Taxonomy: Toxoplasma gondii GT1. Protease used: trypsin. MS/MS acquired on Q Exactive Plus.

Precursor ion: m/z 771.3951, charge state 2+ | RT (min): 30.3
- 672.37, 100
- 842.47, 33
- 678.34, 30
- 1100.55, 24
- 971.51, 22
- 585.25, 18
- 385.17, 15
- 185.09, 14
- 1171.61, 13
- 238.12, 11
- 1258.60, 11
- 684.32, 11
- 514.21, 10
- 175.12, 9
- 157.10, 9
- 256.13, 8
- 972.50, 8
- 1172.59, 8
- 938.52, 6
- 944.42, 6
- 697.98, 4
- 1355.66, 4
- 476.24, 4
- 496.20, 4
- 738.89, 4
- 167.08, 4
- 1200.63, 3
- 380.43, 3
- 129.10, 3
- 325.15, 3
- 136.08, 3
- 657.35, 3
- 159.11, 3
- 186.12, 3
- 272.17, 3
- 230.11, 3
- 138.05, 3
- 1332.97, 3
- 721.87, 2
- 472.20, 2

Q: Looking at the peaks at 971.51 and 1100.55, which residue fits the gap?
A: That is a gap of 129.04, so it matches glutamate (E) (residue mass 129.04).

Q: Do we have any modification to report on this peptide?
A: No, nothing to report.

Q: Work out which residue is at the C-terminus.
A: Arginine, written R.

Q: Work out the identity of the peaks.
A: 175.12 (y1 +R) | 476.24 (y4 +TAE) | 672.37 (y6 +PV) | 842.47 (y8 +AV) | 971.51 (y9 +E) | 1100.55 (y10 +E) | 1355.66 (y13 +PSA) | 678.34 (y13++) | 721.87 (y14++ +S) | 159.11 (a2) | 157.10 (internal SP-CO) | 167.08 (internal SP-H2O) | 185.09 (internal SP) | 238.12 (internal PSA-H2O) | 256.13 (internal PSA) | 385.17 (internal PSAE) | 514.21 (internal PSAEE) | 585.25 (internal PSAEEA)

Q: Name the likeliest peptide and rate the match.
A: VSPSAEEAVPVTAER (very strong, 99%)

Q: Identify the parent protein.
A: Uncharacterized protein (TGGT1_260520, S7UYP6), residues 669 to 683.

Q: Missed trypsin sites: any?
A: No missed cleavages.

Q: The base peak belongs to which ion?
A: The peak at m/z 672.37 comes from y6, that is, the last 6 residues (PVTAER), charge 1+.

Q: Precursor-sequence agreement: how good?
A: Since the calculated m/z is 771.3939, the error works out to +1.5 ppm.